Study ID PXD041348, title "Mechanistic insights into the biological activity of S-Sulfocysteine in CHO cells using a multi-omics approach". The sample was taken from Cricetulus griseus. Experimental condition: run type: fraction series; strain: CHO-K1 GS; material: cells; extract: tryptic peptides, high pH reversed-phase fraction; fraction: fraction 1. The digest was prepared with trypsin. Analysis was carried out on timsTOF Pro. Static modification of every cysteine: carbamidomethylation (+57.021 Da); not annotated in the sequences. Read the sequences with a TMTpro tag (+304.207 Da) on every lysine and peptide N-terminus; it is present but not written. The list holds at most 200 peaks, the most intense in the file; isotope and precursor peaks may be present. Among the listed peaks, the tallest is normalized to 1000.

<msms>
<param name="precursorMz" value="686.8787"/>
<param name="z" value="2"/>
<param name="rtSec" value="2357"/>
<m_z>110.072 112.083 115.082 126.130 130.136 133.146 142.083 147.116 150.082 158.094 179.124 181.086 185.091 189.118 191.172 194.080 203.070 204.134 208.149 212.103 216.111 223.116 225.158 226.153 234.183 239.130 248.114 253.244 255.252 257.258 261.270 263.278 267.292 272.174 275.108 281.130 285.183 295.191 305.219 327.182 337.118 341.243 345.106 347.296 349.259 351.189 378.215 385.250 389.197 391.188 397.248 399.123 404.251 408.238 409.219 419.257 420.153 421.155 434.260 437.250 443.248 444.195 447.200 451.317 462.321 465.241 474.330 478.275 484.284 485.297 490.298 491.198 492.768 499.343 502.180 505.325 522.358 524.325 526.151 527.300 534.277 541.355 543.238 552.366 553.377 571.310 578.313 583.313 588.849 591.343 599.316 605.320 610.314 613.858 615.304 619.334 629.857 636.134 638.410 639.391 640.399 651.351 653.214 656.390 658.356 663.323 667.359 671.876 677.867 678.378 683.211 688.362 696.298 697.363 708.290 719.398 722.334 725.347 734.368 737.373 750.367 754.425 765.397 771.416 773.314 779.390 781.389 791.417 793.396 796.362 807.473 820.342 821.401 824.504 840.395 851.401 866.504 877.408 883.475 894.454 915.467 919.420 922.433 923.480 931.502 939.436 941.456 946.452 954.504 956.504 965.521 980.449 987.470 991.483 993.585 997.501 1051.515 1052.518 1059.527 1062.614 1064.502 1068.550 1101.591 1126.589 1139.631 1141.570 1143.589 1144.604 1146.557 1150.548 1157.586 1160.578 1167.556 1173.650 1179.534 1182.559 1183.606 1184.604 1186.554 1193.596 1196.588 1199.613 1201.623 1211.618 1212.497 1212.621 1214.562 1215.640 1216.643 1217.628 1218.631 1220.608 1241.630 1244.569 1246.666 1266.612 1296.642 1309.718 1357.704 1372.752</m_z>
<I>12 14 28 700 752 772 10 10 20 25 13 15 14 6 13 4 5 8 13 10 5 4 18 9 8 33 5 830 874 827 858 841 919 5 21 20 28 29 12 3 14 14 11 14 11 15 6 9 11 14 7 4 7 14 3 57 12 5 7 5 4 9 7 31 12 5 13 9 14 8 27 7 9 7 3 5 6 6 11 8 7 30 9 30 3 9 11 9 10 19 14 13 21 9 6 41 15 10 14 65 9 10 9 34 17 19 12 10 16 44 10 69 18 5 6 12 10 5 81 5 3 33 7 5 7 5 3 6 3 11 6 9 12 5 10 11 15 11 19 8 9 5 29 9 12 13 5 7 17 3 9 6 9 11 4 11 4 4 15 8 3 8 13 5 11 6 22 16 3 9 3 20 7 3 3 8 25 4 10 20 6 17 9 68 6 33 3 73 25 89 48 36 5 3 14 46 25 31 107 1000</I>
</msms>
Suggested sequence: NAEDSTK
Probability: 0.90
Other contenders: none
PTMs: only the fixed ones | Precursor mass error: -4.6 ppm | Explained intensity: 34% | From protein: Wings apart-like protein homolog (Wapl, A0A8C2QMA5) | Residues: 186-192 | Protein's organism: Cricetulus griseus | Residues whose order the peaks leave open: none
Assignments: [(126.130, "reporter ion"), (130.136, "reporter ion"), (133.146, "reporter ion"), (419.257, "b1"), (451.317, "y1"), (490.298, "b2"), (552.366, "y2"), (591.343, "a3"), (619.334, "b3"), (639.391, "y3"), (640.399, "y3 13C"), (677.867, "parent-18(2+)"), (678.378, "parent-17(2+)"), (734.368, "b4"), (754.425, "y4"), (793.396, "a5"), (821.401, "b5"), (883.475, "y5"), (922.433, "b6"), (954.504, "y6"), (1372.752, "parent")]